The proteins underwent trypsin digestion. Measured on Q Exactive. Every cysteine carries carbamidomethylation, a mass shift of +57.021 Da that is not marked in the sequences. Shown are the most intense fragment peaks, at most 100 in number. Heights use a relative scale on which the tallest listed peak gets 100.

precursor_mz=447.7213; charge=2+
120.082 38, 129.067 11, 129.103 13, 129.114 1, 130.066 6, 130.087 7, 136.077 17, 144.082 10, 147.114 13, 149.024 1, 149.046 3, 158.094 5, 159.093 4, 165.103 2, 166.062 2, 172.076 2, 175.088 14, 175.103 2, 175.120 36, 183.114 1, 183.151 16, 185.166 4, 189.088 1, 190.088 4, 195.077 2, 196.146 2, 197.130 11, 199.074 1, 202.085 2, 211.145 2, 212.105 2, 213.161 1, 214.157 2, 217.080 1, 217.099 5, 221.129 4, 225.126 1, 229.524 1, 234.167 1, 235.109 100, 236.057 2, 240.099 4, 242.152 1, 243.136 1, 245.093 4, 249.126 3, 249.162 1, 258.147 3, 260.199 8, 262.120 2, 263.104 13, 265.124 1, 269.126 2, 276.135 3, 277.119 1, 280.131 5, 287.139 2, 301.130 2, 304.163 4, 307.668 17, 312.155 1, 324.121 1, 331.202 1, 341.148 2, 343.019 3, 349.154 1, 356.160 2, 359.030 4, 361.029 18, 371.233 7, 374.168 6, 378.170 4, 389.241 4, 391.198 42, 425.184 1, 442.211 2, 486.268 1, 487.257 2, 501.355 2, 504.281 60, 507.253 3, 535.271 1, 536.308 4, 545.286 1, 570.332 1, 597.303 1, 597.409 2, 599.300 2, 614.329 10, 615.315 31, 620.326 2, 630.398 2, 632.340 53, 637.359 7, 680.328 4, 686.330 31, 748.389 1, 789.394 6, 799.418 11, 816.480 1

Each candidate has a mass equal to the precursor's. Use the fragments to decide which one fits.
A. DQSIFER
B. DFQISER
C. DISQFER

Candidate B: DFQISER. b and y ions matched: 2 for A, 6 for B and 2 for C.

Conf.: 0.98
Explained peaks: imm(F) at 120.08 | imm(R) at 129.11 | y1-NH3 at 158.09 | y1 at 175.12 | internal-QI-CO at 214.16 | a2 at 235.11 | internal-QI at 242.15 | b2-H2O at 245.09 | b2 at 263.10 | internal-FQ at 276.14 | y2-NH3 at 287.14 | y2 at 304.16 | y5-H2O 2+ at 307.67 | y3-NH3 at 374.17 | y3 at 391.20 | y4-H2O at 486.27 | y4-NH3 at 487.26 | y4 at 504.28 | y5-H2O at 614.33 | y5-NH3 at 615.32 | y5 at 632.34